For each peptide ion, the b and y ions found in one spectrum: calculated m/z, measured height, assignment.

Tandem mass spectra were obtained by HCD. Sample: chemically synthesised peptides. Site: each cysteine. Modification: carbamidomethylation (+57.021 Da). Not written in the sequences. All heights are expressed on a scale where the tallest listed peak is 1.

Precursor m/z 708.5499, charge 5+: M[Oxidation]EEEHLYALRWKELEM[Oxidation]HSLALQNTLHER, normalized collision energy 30
175.119 [0.23] "y1"
221.114 [0.23] "y3²⁺"
277.085 [0.20] "b2"
277.656 [0.09] "y4²⁺"
304.162 [0.21] "y2"
328.180 [0.10] "y5²⁺"
385.201 [0.10] "y6²⁺"
406.128 [0.11] "b3"
441.220 [1.00] "y3"
449.230 [0.47] "y7²⁺"
473.588 [0.13] "y12³⁺"
505.773 [0.11] "y8²⁺"
522.600 [0.09] "y13³⁺"
535.170 [0.07] "b4"
541.291 [0.18] "y9²⁺"
554.305 [0.61] "y4"
597.833 [0.18] "y10²⁺"
603.309 [0.09] "y15³⁺"
641.349 [0.21] "y11²⁺"
644.803 [0.05] "b10²⁺"
655.352 [0.35] "y5"
709.879 [0.73] "y12²⁺"
753.350 [0.13] "b17³⁺"
769.395 [0.51] "y6"
783.396 [0.14] "y13²⁺"
820.056 [0.06] "b19³⁺"
843.735 [0.24] "b20³⁺"
864.455 [0.06] "y21³⁺"
881.430 [0.16] "b21³⁺"
897.454 [0.19] "y7"
922.954 [0.06] "b14²⁺"
987.475 [0.12] "b15²⁺"
1010.538 [0.07] "y8"
1081.575 [0.07] "y9"

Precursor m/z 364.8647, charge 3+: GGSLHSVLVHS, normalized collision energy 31
106.050 [0.02] "y1"
115.050 [0.26] "b2"
202.082 [0.03] "b3"
226.616 [0.01] "b5²⁺"
228.134 [0.03] "y4²⁺"
243.109 [1.00] "y2"
342.177 [0.25] "y3"
389.714 [0.39] "y7²⁺"
425.743 [0.01] "b9²⁺"
446.256 [0.10] "y8²⁺"
452.225 [0.01] "b5"
455.261 [0.24] "y4"
489.772 [0.06] "y9²⁺"
539.257 [0.01] "b6"
554.330 [0.09] "y5"
641.362 [0.21] "y6"
751.410 [0.01] "b8"
778.421 [0.05] "y7"

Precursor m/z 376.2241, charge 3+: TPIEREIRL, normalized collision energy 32
132.102 [0.02] "y1"
199.108 [0.02] "b2"
288.203 [0.13] "y2"
312.192 [0.01] "b3"
343.719 [0.11] "y5²⁺"
401.287 [0.10] "y3"
408.240 [0.94] "y6²⁺"
464.782 [1.00] "y7²⁺"
513.309 [0.57] "y8²⁺"
530.330 [0.04] "y4"
597.336 [0.04] "b5"
815.473 [0.01] "y6"

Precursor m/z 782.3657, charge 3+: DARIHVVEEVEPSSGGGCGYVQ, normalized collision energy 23
147.076 [1.00] "y1"
246.145 [0.51] "y2"
343.172 [0.02] "b3"
396.230 [0.03] "b7²⁺"
460.751 [0.06] "b8²⁺"
525.272 [0.26] "b9²⁺"
574.807 [0.19] "b10²⁺"
593.315 [0.04] "b5"
639.328 [0.70] "b11²⁺"
687.854 [0.05] "b12²⁺"
692.384 [0.08] "b6"
731.370 [0.05] "b13²⁺"
774.886 [0.05] "b14²⁺"
791.452 [0.08] "b7"
803.397 [0.06] "b15²⁺"
831.908 [0.05] "b16²⁺"
860.418 [0.07] "b17²⁺"
940.434 [0.12] "b18²⁺"
968.945 [0.64] "b19²⁺"
1049.537 [0.04] "b9"
1050.476 [0.97] "b20²⁺"
1068.442 [0.23] "y11"
1100.010 [0.90] "b21²⁺"
1148.606 [0.08] "b10"
1277.648 [0.18] "b11"

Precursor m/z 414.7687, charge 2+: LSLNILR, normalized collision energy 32
175.119 [0.32] "y1"
201.123 [0.27] "b2"
288.203 [0.15] "y2"
314.207 [0.01] "b3"
401.287 [0.16] "y3"
428.250 [0.06] "b4"
515.330 [0.60] "y4"
541.334 [0.02] "b5"
628.414 [0.73] "y5"
715.446 [1.00] "y6"

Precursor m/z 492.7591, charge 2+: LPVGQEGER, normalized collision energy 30
175.119 [0.06] "y1"
211.144 [0.13] "b2"
310.213 [0.03] "b3"
361.183 [0.02] "y3"
367.234 [0.01] "b4"
387.691 [0.03] "y7²⁺"
436.217 [1.00] "y8²⁺"
490.226 [0.04] "y4"
618.284 [0.05] "y5"
675.306 [0.33] "y6"
774.374 [0.25] "y7"
871.427 [0.10] "y8"

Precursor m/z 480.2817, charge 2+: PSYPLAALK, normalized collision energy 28
147.113 [0.15] "y1"
185.092 [0.55] "b2"
260.197 [0.07] "y2"
306.708 [0.05] "y6²⁺"
331.234 [0.07] "y3"
348.155 [0.18] "b3"
388.239 [0.08] "y7²⁺"
402.271 [0.07] "y4"
445.208 [0.01] "b4"
515.355 [0.05] "y5"
558.292 [0.02] "b5"
612.408 [1.00] "y6"
629.329 [0.05] "b6"
700.366 [0.08] "b7"
775.471 [0.53] "y7"
813.451 [0.02] "b8"
862.503 [0.68] "y8"

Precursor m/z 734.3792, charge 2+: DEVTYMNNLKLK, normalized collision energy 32
147.113 [0.08] "y1"
245.077 [1.00] "b2"
260.197 [0.10] "y2"
344.145 [0.18] "b3"
388.292 [0.11] "y3"
430.755 [0.01] "y7²⁺"
445.193 [0.11] "b4"
501.376 [0.05] "y4"
512.286 [0.06] "y8²⁺"
562.810 [0.12] "y9²⁺"
612.344 [0.06] "y10²⁺"
615.419 [0.05] "y5"
729.462 [0.19] "y6"
739.297 [0.01] "b6"
860.502 [0.36] "y7"
1023.566 [0.34] "y8"
1080.467 [0.01] "b9"
1124.613 [0.47] "y9"
1223.682 [0.07] "y10"
1321.646 [0.01] "b11"

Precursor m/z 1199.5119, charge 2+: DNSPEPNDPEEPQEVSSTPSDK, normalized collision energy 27
147.113 [0.03] "y1"
230.077 [0.06] "b2"
262.140 [0.03] "y2"
317.109 [0.14] "b3"
349.172 [0.03] "y3"
414.162 [0.03] "b4"
446.225 [0.87] "y4"
543.205 [0.25] "b5"
547.272 [0.16] "y5"
634.304 [0.14] "y6"
640.257 [0.11] "b6"
721.336 [0.51] "y7"
754.300 [0.06] "b7"
765.352 [0.03] "y14²⁺"
820.405 [0.15] "y8"
822.865 [0.01] "y15²⁺"
869.327 [0.21] "b8"
928.413 [1.00] "y17²⁺"
949.447 [0.08] "y9"
966.380 [0.01] "b9"
992.935 [0.02] "y18²⁺"
1041.461 [0.66] "y19²⁺"
1084.977 [0.21] "y20²⁺"
1095.422 [0.04] "b10"
1174.559 [0.73] "y11"
1224.465 [0.18] "b11"
1303.601 [0.11] "y12"
1432.644 [0.03] "y13"
1449.576 [0.02] "b13"
1529.697 [0.58] "y14"
1578.619 [0.02] "b14"
1644.724 [0.08] "y15"
1677.688 [0.05] "b15"
1758.766 [0.02] "y16"
1764.719 [0.01] "b16"
1855.819 [0.18] "y17"
1952.799 [0.02] "b18"